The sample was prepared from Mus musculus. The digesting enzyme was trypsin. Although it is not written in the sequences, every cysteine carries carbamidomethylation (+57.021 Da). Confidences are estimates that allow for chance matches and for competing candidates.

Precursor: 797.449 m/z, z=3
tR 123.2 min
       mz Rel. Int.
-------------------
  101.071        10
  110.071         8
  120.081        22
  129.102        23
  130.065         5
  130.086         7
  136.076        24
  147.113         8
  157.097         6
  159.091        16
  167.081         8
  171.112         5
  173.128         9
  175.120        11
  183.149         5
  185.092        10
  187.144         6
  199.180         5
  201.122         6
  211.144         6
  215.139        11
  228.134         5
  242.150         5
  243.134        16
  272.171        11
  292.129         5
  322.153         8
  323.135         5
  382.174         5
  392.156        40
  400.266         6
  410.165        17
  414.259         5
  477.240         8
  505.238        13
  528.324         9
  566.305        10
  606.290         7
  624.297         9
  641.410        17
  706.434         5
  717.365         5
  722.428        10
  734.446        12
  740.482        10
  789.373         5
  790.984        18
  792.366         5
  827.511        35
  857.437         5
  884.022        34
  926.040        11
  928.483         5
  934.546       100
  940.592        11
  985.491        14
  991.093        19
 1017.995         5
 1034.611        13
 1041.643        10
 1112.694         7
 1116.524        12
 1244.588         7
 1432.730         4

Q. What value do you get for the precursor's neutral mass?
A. 2389.325 Da; that is (m/z − 1.00728) times 3.

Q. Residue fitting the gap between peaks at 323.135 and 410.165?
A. Subtraction gives 87.030, which matches the residue mass of serine (S) (87.032).

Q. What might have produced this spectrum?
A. [-17.0265]-QNPSITWIRAQATISVLQKPR
Match confidence: almost certain, 99%

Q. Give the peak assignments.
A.
- 175.120: y1
- 272.171: y2
- 400.266: y3
- 528.324: y4
- 641.410: y5
- 740.482: y6
- 827.511: y7
- 414.259: y7++
- 940.592: y8
- 1041.643: y9
- 1112.694: y10
- 734.446: y13++
- 790.984: y14++
- 884.022: y15++
- 934.546: y16++
- 991.093: y17++
- 1034.611: y18++
- 722.428: y19+++
- 323.135: b3
- 410.165: b4
- 624.297: b6
- 926.040: y16-NH3++
- 392.156: b4-H2O
- 505.238: b5-H2O
- 606.290: b6-H2O
- 792.366: b7-H2O
- 1432.730: b13-H2O
- 717.365: b13-NH3++
- 382.174: a4
- 157.097: int PS-CO
- 167.081: int PS-H2O
- 173.128: int SI-CO
- 185.092: int PS
- 187.144: int IT-CO
- 201.122: int SI
- 215.139: int IT
- 242.150: int LQ
- 101.071: Imm-Q
- 159.091: Imm-W